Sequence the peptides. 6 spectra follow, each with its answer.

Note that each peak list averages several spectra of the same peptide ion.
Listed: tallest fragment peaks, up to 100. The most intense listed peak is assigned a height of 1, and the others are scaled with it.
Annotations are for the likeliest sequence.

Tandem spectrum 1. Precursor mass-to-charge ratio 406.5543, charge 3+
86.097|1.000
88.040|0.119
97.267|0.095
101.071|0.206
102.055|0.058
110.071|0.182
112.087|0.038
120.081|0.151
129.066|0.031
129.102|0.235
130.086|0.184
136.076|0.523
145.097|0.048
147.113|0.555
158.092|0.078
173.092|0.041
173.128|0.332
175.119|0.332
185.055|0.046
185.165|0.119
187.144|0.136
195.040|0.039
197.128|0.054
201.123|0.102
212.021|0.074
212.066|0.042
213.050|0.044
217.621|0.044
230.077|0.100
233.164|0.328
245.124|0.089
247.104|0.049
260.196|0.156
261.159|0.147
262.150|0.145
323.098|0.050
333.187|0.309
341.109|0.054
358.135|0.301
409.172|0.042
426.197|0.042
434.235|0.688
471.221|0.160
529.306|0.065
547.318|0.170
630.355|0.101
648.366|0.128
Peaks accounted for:
Imm-L/I	86.097
a_1	88.040
Imm-Q	101.071
Imm-R-NH3	112.087
internal TA-CO	145.097
y_1-NH3	158.092
internal TA	173.092
internal VT-CO	173.128
y_1	175.119
internal VT	201.123
b_2-H2O	212.066
b_2-NH3	213.050
y_4++	217.621
b_2	230.077
y_2-NH3	245.124
y_2	262.150
y_3	333.187
b_3-NH3	341.109
b_3	358.135
y_4	434.235
b_4	471.221
y_5-H2O	529.306
y_5	547.318
y_6-H2O	630.355
y_6	648.366
First choice: DNQIVTLTASR [high]
Protein: Uncharacterized lipoprotein YajG (yajG, P0ADA5) | Location: 64-74

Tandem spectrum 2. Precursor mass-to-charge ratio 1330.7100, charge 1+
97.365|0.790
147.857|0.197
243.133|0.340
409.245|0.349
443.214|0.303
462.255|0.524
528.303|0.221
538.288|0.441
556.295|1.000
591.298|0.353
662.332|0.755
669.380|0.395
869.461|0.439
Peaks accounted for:
b_2	243.133
internal EIAE	443.214
y_4	462.255
a_5	528.303
b_5	556.295
y_5	591.298
y_6	662.332
b_6	669.380
b_8	869.461
First choice: ELLAEIAELSDK [fairly high]
Protein: Alkyl hydroperoxide reductase subunit F (ahpF, P35340) | Location: 38-49

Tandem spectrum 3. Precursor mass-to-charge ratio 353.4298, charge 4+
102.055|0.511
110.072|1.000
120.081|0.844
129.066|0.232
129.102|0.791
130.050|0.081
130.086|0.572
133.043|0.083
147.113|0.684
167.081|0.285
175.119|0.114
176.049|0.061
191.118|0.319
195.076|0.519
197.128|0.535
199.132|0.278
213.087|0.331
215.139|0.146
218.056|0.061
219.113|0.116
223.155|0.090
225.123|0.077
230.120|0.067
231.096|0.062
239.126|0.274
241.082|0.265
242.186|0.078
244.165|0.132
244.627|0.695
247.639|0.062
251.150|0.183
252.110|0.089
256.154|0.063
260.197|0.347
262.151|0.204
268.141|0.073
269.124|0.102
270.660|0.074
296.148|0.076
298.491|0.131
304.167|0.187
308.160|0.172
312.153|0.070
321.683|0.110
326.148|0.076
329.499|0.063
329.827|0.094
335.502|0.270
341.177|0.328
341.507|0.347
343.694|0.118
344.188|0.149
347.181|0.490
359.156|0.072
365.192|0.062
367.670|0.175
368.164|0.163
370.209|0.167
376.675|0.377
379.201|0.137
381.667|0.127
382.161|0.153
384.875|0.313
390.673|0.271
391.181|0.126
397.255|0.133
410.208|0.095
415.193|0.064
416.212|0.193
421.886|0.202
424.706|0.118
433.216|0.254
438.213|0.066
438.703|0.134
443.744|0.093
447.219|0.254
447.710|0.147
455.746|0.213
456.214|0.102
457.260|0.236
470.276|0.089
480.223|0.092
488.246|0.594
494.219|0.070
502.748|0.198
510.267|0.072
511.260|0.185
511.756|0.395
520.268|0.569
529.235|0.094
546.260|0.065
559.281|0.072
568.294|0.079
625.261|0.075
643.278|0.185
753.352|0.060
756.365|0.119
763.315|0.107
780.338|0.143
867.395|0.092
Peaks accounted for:
a_1	102.055
Imm-H	110.072
y_1-H2O	129.102
y_1-NH3	130.086
y_1	147.113
y_3++	199.132
a_2	231.096
b_2-H2O	241.082
y_2-H2O	242.186
y_4-NH3++	247.639
y_4++	256.154
y_2	260.197
y_7+++	304.167
y_8+++	347.181
internal NHL	365.192
y_9+++	384.875
y_3	397.255
internal ERE	415.193
y_7++	455.746
y_8-H2O++	511.260
y_8-NH3++	511.756
y_8++	520.268
internal EREN	529.235
y_9-NH3++	568.294
First choice: EELERENNHLK [high]
Protein: Cell division protein ZapB (zapB, P0AF36) | Location: 51-61

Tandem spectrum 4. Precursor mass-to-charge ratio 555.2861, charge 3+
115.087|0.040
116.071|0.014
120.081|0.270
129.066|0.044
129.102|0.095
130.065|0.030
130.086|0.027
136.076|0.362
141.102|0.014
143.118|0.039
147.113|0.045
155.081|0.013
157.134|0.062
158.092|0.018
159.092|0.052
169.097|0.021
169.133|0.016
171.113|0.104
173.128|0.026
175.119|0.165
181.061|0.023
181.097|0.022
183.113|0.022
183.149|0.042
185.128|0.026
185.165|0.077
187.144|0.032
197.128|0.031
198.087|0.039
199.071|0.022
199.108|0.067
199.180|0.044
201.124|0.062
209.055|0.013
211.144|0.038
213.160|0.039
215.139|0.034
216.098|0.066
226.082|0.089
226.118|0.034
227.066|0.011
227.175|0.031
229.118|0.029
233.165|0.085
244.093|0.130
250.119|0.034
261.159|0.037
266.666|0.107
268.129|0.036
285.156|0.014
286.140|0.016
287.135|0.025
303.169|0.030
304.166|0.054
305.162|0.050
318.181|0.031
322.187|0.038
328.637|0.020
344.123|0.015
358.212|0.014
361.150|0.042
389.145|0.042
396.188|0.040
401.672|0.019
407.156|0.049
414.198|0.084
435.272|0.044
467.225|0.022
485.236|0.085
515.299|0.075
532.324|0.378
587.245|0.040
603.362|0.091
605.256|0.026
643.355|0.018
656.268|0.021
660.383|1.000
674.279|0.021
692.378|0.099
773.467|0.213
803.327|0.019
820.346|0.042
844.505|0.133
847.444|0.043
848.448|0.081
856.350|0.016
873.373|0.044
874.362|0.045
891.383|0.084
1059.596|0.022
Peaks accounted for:
Imm-F	120.081
internal GA	129.066
Imm-Y	136.076
internal AP-CO	141.102
internal IG-CO	143.118
internal AI-CO	157.134
y_1-NH3	158.092
internal AP	169.097
internal IG	171.113
y_1	175.119
internal PT-H2O	181.097
internal PL-CO	183.149
internal AI	185.128
internal PT	199.108
internal PL	211.144
a_2	216.098
b_2-H2O	226.082
internal GAP	226.118
b_2-NH3	227.066
internal LF-CO	233.165
b_2	244.093
internal LF	261.159
y_4++	266.666
internal PTS-H2O	268.129
internal PTS	286.140
internal SQA	287.135
y_2-NH3	305.162
y_2	322.187
internal PLF	358.212
b_3-H2O	389.145
b_3	407.156
internal PTSQ	414.198
y_3	435.272
internal PTSQA	485.236
y_4-NH3	515.299
y_4	532.324
b_5-H2O	587.245
y_5	603.362
b_5	605.256
y_6-NH3	643.355
y_6	660.383
b_6-H2O	674.279
y_7	773.467
b_7-NH3	803.327
b_7	820.346
y_8	844.505
b_8-H2O	873.373
b_8-NH3	874.362
b_8	891.383
y_10	1059.596
First choice: ENYPTSQAIGAPLFR [high]
Protein: Anaerobic glycerol-3-phosphate dehydrogenase subunit C (glpC, P0A996) | Location: 341-355

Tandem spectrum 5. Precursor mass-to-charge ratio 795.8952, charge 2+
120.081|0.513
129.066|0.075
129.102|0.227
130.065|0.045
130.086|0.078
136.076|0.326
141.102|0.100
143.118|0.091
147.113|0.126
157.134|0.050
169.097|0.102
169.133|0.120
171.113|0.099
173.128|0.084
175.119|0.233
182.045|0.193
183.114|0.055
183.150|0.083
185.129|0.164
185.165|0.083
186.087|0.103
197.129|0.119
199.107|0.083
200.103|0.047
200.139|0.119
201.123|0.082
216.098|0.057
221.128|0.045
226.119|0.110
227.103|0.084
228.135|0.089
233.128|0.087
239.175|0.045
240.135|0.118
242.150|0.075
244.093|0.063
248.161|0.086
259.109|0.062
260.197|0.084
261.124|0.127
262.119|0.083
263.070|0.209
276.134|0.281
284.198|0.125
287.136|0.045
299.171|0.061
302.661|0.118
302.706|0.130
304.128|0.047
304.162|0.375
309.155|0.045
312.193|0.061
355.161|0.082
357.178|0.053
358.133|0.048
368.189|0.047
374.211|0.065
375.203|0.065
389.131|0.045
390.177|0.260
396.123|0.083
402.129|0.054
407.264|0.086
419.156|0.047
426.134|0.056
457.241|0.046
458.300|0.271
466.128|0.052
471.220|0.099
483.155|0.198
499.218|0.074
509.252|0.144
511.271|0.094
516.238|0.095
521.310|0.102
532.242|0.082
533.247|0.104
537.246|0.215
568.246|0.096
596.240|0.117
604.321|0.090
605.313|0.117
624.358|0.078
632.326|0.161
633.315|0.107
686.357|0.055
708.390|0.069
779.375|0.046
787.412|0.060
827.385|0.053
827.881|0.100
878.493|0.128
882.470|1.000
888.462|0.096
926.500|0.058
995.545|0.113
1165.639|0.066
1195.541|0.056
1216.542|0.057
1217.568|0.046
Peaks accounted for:
Imm-Y	136.076
y_1	175.119
b_2	263.070
internal GLI	284.198
y_2-NH3	287.136
y_2	304.162
b_4-CH4SO	419.156
b_3	426.134
b_4	483.155
y_4-NH3	499.218
y_4	516.238
b_5-CH4SO	532.242
a_5	568.246
b_5	596.240
y_8	882.470
y_9	995.545
First choice: DM[Oxidation]YGLIPVGLPDER [high]
Protein: Formate hydrogenlyase subunit 5 (hycE, P16431) | Location: 120-133

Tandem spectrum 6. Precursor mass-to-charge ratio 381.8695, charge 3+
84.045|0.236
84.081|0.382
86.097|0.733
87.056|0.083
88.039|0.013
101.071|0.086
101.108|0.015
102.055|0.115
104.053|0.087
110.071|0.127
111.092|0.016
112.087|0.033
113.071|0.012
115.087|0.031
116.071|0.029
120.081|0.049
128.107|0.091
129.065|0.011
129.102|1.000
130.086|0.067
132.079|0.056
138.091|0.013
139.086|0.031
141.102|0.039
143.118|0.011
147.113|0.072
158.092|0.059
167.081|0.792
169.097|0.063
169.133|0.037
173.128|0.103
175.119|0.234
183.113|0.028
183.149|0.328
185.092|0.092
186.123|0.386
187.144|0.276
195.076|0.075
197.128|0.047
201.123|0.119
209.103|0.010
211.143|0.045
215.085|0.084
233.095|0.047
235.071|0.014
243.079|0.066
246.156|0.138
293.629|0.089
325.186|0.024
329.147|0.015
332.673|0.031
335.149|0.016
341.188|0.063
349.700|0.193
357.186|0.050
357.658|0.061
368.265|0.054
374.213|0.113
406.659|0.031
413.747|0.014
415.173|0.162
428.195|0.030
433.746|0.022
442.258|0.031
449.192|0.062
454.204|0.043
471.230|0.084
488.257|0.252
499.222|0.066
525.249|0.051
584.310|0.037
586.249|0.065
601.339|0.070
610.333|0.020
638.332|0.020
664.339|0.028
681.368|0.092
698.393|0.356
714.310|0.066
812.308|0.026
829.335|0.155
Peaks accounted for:
Imm-E-H2O	84.045
Imm-K-NH3	84.081
Imm-L/I	86.097
Imm-N	87.056
Imm-Q	101.071
Imm-K	101.108
a_1	102.055
Imm-M	104.053
Imm-R-NH3	112.087
y_1-NH3	158.092
y_1	175.119
a_2	233.095
b_2-H2O	243.079
y_2	246.156
internal PIN	325.186
y_6-NH3++	341.188
y_6++	349.700
y_3-NH3	357.186
y_3	374.213
y_7++	413.747
b_4-H2O	428.195
y_8-NH3++	433.746
y_8++	442.258
y_4-NH3	471.230
y_4	488.257
b_5-H2O	525.249
y_5-NH3	584.310
y_5	601.339
b_6-H2O	638.332
y_6-NH3	681.368
y_6	698.393
First choice: EMGKPINQAR [high]
Protein: Succinate semialdehyde dehydrogenase [NAD(P)+] Sad (sad, P76149) | Location: 78-87

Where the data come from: Sample source (organism): Escherichia coli. Fragmentation type: HCD.